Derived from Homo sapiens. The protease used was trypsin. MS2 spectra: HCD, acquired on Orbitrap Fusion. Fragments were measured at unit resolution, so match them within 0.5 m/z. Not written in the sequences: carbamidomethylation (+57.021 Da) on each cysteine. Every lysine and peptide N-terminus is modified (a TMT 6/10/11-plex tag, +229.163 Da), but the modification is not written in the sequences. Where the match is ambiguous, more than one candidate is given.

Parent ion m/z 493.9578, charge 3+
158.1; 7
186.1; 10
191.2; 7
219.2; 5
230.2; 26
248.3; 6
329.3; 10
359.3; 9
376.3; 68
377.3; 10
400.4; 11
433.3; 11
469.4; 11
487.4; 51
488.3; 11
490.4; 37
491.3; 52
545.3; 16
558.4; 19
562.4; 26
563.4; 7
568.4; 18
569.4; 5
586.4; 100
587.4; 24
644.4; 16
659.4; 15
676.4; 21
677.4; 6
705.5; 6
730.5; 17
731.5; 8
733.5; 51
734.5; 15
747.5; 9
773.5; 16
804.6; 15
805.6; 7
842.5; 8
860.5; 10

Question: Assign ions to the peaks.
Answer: 376.3: y1 +K; 491.3: y2 +D; 562.4: y3 +A; 676.4: y4 +N; 747.5: y5 +A; 329.3: b1 +V; 400.4: b2 +A; 487.4: b3 +S; 586.4: b4 +V; 733.5: b5 +F; 804.6: b6 +A; 545.3: y3-NH3; 659.4: y4-NH3; 730.5: y5-NH3; 469.4: b3-H2O; 568.4: b4-H2O; 558.4: a4; 705.5: a5; 377.3: y1 iso1; 488.3: b3 iso1; 563.4: y3 iso1; 569.4: b4-H2O iso1; 587.4: b4 iso1; 677.4: y4 iso1; 731.5: y5-NH3 iso1; 734.5: b5 iso1; 805.6: b6 iso1

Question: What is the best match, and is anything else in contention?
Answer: {"VASVFANADK": "firm"}

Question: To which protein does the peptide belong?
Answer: Protein polybromo-1 (PBRM1, Q86U86), residues 1097 to 1106.

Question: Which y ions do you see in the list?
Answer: y1, y2, y3, y4 and y5.

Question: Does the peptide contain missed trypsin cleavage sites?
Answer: Missed sites: 0.